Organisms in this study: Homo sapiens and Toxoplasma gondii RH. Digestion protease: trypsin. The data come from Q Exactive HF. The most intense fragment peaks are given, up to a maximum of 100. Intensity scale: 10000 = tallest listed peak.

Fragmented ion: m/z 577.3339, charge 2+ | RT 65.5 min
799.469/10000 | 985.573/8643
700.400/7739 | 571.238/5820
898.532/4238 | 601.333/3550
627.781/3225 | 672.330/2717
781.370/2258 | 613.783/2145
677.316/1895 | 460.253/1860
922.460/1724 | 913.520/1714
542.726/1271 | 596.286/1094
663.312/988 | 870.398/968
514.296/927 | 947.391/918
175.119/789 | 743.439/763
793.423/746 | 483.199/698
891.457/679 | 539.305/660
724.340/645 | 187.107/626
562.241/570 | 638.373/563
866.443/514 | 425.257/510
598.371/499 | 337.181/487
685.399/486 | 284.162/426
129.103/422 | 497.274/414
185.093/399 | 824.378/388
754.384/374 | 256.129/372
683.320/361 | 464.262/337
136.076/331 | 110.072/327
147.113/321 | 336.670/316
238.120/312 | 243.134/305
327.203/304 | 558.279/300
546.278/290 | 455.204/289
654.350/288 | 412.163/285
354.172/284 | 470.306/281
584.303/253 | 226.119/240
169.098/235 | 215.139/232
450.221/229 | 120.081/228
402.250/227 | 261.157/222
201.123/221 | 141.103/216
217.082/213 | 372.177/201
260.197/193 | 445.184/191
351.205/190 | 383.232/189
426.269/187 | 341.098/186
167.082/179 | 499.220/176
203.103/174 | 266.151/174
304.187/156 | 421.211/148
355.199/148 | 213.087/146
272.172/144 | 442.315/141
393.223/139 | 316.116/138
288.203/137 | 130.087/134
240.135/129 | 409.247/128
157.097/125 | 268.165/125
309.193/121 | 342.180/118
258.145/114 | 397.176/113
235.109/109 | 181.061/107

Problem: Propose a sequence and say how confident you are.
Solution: {"APSVVVSPIER": 0.99}

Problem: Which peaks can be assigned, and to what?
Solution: 141.103 [a2+], 157.097 [internal-PS-CO], 167.082 [internal-PS-H2O], 169.098 [b2+], 175.119 [y1+], 185.093 [internal-PS], 187.107 [internal-SV], 215.139 [internal-IE-CO], 238.120 [b3-H2O+], 243.134 [internal-IE], 256.129 [b3+], 266.151 [internal-PSV-H2O], 284.162 [internal-PSV], 327.203 [a4+], 355.199 [b4+], 383.232 [internal-PSVV], 497.274 [y4-NH3+], 514.296 [y4+], 584.303 [y5-NH3+], 601.333 [y5+], 700.400 [y6+], 799.469 [y7+], 898.532 [y8+], 985.573 [y9+]
Looks chimeric with: SGYHQSASEHGLVVIAPDTSPR (4+, m/z 577.79): 272.172 [y2+], 445.184 [b4+], 460.253 [y4+], 672.330 [y6+], 947.391 [b9+]